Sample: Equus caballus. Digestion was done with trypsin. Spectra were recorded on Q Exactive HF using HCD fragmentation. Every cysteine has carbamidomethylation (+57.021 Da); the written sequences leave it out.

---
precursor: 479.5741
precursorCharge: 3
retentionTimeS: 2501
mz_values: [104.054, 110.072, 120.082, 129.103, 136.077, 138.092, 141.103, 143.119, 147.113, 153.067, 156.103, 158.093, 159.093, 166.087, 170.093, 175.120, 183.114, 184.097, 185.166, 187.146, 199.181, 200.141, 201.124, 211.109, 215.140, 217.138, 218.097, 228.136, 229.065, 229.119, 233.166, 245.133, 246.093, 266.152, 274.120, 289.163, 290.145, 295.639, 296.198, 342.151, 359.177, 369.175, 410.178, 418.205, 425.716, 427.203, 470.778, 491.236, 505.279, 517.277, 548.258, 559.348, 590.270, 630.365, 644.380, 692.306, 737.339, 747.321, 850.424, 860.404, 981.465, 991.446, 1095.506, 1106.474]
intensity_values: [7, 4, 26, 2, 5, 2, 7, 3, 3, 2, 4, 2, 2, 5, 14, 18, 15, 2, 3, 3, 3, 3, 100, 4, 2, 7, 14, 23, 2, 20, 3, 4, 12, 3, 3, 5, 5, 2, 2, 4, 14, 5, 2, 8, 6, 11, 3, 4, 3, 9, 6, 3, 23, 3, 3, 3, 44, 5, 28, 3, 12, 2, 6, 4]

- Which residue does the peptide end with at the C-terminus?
  Arginine, i.e. R.

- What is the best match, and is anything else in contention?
  #1 DLINMLFYHDR: 0.99

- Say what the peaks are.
  201.124: a2+, 737.339: y5+, 850.424: y6+, 120.082: imm. F, 590.270: y4+, 228.136: int IN, 229.119: b2+, 175.120: y1+, 359.177: int INM, 218.097: int NM-CO, 246.093: int NM, 981.465: y7+, 427.203: y3+, 217.138: int ML-CO, 104.054: imm. M, 1095.506: y8+, 425.716: y6++, 548.258: y8++, 136.077: imm. Y, 290.145: y2+, 369.175: y5++, 491.236: y7++, 211.109: b2-H2O+, 110.072: imm. H, 245.133: int ML, 200.141: int IN-CO, 410.178: y3-NH3+, 158.093: y1-NH3+, 295.639: y4++

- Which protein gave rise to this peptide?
  Alpha-1,4 glucan phosphorylase (PYGL, A0A9L0TSV9), residues 761 to 771.

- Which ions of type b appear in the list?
  b2.